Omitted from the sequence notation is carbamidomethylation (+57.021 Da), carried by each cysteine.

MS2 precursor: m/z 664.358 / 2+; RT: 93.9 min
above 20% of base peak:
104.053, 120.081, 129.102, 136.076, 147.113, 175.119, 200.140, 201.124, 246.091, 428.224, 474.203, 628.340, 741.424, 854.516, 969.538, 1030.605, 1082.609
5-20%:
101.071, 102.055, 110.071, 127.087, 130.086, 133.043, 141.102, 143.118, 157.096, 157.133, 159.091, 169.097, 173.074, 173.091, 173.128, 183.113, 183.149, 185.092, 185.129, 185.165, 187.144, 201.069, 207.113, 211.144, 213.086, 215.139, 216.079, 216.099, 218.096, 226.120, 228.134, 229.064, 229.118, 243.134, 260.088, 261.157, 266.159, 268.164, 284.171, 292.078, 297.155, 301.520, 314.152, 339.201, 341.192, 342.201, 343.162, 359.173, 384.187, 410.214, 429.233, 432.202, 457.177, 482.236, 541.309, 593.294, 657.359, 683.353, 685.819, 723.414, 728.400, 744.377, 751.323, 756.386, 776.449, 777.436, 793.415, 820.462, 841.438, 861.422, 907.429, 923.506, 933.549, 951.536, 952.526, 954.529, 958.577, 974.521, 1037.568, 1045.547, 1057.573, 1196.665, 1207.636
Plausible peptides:
  MNIDLLSISGHK	99%
PTMs: none; Formula: C57H98N16O18S; Calculated mass: 1326.6966 Da; Explained intensity: 46%; Bonds covered: 11 of 11; From protein: cysteine desulfurase (DPMN_070462, A0A9D3Z366); Measured neutral mass: 1326.701 Da; Order not shown by the fragments: none
Ion assignments:
- y1, 147.113
- y2, 284.171
- y3, 341.192
- y4, 428.224
- y5, 541.309
- y6, 628.340
- y7, 741.424
- y8, 854.516
- y9, 969.538
- y10, 1082.609
- y11, 1196.665
- b2, 246.091
- b3, 359.173
- b4, 474.203
- y1-H2O, 129.102
- y1-NH3, 130.086
- y2-H2O, 266.159
- y4-H2O, 410.214
- y7-H2O, 723.414
- y9-H2O, 951.536
- b2-NH3, 229.064
- b4-NH3, 457.177
- a2, 218.096
- internal IDL, 342.201
- internal NID, 343.162
- internal DLLS, 429.233
- imm M, 104.053
- imm H, 110.071

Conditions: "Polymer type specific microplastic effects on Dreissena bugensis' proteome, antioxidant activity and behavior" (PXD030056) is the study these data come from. The sample material stems from Dreissena rostriformis bugensis. Quagga mussels (Dreissena bugensis) were exposed for nine days to microplastic particles of polyamide, polyethylene terephthalate, polystyrene or polylactic acid, or to ground mussel shell as a natural particle control. Behaviour, antioxidant enzyme activity and the digestive gland proteome were compared between exposure groups. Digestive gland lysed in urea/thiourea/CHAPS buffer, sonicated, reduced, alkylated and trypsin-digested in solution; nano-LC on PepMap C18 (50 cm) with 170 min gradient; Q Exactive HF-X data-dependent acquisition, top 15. The sample: material: digestive gland. Protease for the digest: trypsin. MS/MS acquired on Q Exactive HF-X.